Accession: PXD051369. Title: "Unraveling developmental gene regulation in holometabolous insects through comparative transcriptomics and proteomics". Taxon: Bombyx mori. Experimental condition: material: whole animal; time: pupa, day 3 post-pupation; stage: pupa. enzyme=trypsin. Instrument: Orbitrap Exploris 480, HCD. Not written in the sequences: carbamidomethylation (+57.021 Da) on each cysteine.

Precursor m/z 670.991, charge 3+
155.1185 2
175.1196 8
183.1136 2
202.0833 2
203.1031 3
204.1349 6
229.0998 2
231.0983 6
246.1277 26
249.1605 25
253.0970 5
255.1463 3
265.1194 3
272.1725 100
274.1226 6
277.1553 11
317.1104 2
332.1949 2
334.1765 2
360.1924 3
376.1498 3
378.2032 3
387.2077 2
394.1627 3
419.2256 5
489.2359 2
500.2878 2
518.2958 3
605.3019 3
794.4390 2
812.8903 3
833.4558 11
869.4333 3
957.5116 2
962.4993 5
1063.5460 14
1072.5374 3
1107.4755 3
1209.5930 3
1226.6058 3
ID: CLLSNDVHDYYIVSQGK, 99%
PTMs: only the fixed ones
Monoisotopic mass: 2009.9517 Da
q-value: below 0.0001
Matched peaks: 246.1277 [a2]; 204.1349 [y2]; 274.1226 [b2]; 419.2256 [y4]; 1209.5930 [y10]; 605.3019 [y10(2+)]; 518.2958 [y5]; 812.8903 [y14(2+)]; 1072.5374 [y9]; 869.4333 [y15(2+)]; 317.1104 [int. SND]; 387.2077 [b3]; 500.2878 [y5-H2O]; 794.4390 [y7]; 957.5116 [y8]; 332.1949 [y3]